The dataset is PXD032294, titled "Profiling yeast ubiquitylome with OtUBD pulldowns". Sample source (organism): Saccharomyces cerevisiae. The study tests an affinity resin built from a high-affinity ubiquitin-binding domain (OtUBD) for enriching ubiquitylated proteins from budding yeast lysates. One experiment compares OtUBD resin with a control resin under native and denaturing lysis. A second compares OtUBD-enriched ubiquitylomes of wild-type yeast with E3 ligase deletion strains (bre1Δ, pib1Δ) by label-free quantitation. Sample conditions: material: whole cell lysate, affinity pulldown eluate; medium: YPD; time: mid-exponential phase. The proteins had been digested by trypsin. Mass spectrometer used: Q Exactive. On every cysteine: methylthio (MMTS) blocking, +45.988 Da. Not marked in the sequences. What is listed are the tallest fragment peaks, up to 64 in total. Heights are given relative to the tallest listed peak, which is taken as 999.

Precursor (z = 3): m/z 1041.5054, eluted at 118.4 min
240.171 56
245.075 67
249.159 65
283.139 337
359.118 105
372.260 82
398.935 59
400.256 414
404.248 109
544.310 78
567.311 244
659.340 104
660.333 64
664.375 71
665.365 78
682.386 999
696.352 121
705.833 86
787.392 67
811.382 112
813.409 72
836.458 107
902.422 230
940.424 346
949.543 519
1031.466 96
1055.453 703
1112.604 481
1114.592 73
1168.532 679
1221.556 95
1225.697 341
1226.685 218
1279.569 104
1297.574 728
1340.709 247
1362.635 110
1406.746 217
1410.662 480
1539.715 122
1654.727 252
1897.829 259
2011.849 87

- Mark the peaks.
  y3 = 404.248, y4 = 567.311, y5 = 696.352, y6 = 811.382, y7 = 940.424, y8 = 1055.453, y9 = 1168.532, y10 = 1297.574, y11 = 1410.662, y11^2 = 705.833, y12 = 1539.715, y13 = 1654.727, y15 = 1897.829, b4 = 400.256, b5^2 = 249.159, b7 = 682.386, b9 = 836.458, b10 = 949.543, b11 = 1112.604, b12 = 1225.697, b13 = 1340.709, y10-H2O = 1279.569, b7-H2O = 664.375, b7-NH3 = 665.365, a4 = 372.260, internal-DE = 245.075, internal-PGQ = 283.139, internal-DQD = 359.118, internal-PGLYI = 544.310, internal-PGLYID = 659.340

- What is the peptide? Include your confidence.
  KLSAPGQPGLYIDQDELEIDEDEYKEK (0.99)

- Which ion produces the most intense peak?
  The ion b7 accounts for m/z 682.386: the first 7 residues (KLSAPGQ), charge 1+.

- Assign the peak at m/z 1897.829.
  Identity of m/z 1897.829: y15 - the last 15 residues (DQDELEIDEDEYKEK), charge 1+.

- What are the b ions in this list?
  b4, b5, b7, b9, b10, b11, b12 and b13.